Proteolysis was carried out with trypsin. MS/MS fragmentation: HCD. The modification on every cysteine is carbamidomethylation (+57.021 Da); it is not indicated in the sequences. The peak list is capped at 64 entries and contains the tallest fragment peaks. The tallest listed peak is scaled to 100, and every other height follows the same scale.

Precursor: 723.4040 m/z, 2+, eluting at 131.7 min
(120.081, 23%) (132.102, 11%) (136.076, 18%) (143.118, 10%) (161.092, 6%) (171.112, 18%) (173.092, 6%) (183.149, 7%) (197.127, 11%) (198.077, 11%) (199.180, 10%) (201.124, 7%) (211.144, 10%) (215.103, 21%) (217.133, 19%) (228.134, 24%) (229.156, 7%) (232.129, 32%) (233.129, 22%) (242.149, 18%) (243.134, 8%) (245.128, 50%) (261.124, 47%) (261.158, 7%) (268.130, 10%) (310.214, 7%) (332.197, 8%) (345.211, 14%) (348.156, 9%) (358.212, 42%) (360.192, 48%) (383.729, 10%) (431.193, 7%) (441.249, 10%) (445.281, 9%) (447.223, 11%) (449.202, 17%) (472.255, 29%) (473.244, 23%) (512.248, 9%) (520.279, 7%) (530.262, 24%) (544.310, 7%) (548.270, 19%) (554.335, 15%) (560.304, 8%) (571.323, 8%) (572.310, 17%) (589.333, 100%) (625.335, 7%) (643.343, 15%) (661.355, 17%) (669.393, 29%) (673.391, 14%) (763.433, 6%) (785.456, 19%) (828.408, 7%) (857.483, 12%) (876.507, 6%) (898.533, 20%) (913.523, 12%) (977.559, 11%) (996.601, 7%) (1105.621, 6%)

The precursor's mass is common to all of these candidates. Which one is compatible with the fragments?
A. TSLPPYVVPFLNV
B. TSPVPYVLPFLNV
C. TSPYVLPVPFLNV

C, i.e. TSPYVLPVPFLNV. Number of matched b and y ions: 4 for A, 4 for B and 9 for C.

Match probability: 99%
Annotation: 232.13 -> y(2) | 345.21 -> y(3) | 589.33 -> y(5) | 785.46 -> y(7) | 898.53 -> y(8) | 449.20 -> b(4) | 548.27 -> b(5) | 661.36 -> b(6) | 857.48 -> b(8) | 215.10 -> y(2)-NH3 | 572.31 -> y(5)-NH3 | 268.13 -> b(3)-H2O | 431.19 -> b(4)-H2O | 530.26 -> b(5)-H2O | 643.34 -> b(6)-H2O | 161.09 -> a(2) | 520.28 -> a(5) | 310.21 -> internal VLP | 348.16 -> internal SPY | 358.21 -> internal PFL | 360.19 -> internal PYV | 441.25 -> internal PVPF | 447.22 -> internal SPYV | 472.26 -> internal PFLN | 554.34 -> internal PVPFL | 669.39 -> internal PYVLPV | 120.08 -> immonium F | 136.08 -> immonium Y